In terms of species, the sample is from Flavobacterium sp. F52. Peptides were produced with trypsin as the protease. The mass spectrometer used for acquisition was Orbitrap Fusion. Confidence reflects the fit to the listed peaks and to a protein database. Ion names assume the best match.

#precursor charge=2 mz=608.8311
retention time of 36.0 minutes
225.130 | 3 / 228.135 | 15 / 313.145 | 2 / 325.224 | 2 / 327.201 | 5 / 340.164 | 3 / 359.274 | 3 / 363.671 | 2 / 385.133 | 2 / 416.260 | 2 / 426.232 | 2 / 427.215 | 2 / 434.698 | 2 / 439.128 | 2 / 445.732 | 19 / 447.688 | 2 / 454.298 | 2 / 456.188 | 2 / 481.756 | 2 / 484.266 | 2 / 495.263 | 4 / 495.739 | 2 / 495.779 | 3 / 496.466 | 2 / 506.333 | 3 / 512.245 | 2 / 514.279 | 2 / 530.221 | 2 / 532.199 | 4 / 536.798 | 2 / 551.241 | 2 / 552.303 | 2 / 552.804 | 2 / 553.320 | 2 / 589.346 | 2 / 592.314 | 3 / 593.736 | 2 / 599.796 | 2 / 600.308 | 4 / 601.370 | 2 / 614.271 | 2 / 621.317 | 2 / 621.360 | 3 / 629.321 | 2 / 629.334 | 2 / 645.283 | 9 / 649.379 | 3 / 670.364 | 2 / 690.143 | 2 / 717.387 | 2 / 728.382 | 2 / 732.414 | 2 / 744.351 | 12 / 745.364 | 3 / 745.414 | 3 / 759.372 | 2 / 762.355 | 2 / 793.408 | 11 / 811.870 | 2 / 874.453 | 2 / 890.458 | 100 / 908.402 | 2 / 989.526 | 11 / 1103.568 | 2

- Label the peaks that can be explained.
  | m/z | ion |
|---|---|
| 506.333 | y4 |
| 621.360 | y5 +D |
| 793.408 | y7 +GD |
| 890.458 | y8 +P |
| 445.732 | y8++ |
| 989.526 | y9 +V |
| 495.263 | y9++ |
| 1103.568 | y10 +N |
| 228.135 | b2 +IN |
| 327.201 | b3 +V |
| 600.308 | precursor-NH3++ |
| 385.133 | int PGDD |
| 532.199 | int PGDDF |
| 645.283 | int PGDDFL |

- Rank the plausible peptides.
  INVPGDDFLVK - 0.99

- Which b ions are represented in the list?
  b2 and b3.

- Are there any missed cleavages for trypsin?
  None present.